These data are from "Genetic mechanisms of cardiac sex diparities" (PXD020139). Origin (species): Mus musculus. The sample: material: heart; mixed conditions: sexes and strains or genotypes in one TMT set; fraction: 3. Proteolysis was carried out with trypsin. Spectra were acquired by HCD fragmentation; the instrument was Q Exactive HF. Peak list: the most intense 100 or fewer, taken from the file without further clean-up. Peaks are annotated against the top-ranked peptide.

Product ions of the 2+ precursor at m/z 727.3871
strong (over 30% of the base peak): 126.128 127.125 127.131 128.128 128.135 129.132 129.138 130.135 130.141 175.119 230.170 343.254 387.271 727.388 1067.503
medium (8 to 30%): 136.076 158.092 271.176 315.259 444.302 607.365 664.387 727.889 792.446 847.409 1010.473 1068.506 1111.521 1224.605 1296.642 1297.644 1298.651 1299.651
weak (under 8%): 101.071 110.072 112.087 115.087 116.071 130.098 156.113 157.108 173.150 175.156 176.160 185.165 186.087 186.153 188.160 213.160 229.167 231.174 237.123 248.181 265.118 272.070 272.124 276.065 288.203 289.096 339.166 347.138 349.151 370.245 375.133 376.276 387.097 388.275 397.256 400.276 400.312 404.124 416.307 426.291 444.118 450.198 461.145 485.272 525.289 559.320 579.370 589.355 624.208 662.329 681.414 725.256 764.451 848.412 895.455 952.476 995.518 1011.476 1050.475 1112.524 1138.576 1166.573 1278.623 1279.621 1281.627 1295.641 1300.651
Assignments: y1 +R = 175.119, y2 +L = 288.203, y3 +V = 387.271, y5 +GD = 559.320, y6 +C = 662.329, y8 +GQ = 847.409, y9 +Y = 1010.473, y10 +T = 1111.521, b1 +(tmt)-I = 343.254, b2 +T = 444.302, b3 +Y = 607.365, b4 +G = 664.387, b5 +Q = 792.446, b6 +C = 895.455, b7 +G = 952.476, b8 +D = 1067.503, b9 +V = 1166.573, y1-H2O = 157.108, y1-NH3 = 158.092, y2-NH3 = 271.176, y3-NH3 = 370.245, y4-NH3 = 485.272, b2-H2O = 426.291, b3-H2O = 589.355, b8-NH3 = 1050.475, a1 = 315.259, a2 = 416.307, a3 = 579.370, a5 = 764.451, a9 = 1138.576, precursor++ = 727.388, int VL-CO = 185.165, int GQ = 186.087, int VL = 213.160, int TY-CO = 237.123, int TY = 265.118, int GDV = 272.124, int CGD = 276.065, int GQC = 289.096, int YGQ = 349.151, int CGDV = 375.133, int QCGD = 404.124, int TYGQ = 450.198, immonium Q = 101.071, immonium R-NH3 = 112.087, immonium Y = 136.076, cleaved tag = 230.170, reporter = 126.128, reporter = 127.125, reporter = 127.131, reporter = 128.128, reporter = 128.135, reporter = 129.132, reporter = 129.138, reporter = 130.135, reporter = 130.141, cleaved tag iso1 = 231.174, y3 iso1 = 388.275, precursor++ iso1 = 727.889, y8 iso1 = 848.412, y9 iso1 = 1011.476, b8 iso1 = 1068.506, y10 iso1 = 1112.524
Assignment: (tmt)-ITYGQCGDVLR
Reliability: 99%
Modified residues: a TMT 6/10/11-plex tag on the N-terminus
Elemental formula: C60[13C]4H105N16[15N]O19S
Calculated monoisotopic mass: 1452.7598 Da
Error: -0.1 ppm
Explained intensity: 84%
Cleavages seen: 10 of 10
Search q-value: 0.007
Measured neutral mass: 1452.760 Da
Order taken from the database: none